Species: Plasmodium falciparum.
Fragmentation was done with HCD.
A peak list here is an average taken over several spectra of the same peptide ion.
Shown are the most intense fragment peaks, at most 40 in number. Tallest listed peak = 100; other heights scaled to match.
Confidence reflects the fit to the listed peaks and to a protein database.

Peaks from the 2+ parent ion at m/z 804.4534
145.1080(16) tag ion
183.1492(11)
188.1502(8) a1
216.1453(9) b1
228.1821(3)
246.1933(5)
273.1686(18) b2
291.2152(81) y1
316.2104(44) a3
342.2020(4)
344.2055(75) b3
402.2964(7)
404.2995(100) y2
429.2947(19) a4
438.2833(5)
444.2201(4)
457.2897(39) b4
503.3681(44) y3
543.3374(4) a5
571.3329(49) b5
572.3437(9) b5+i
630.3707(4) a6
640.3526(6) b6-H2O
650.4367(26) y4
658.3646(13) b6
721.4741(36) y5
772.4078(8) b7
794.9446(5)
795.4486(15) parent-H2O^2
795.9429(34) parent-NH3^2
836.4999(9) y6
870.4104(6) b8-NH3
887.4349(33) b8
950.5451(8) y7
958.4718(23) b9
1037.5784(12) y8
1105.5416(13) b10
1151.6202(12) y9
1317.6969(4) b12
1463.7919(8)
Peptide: (+144.10)-AGALNSNDAFVLK(+144.10) [0.99]
Modifications: an iTRAQ 4-plex tag on the N-terminus and an iTRAQ 4-plex tag on K13 | Calculated monoisotopic mass: 1606.8922 Da | Share of listed intensity explained: 94% | Bond coverage: 12 of 12 | Residues the ladder does not order: none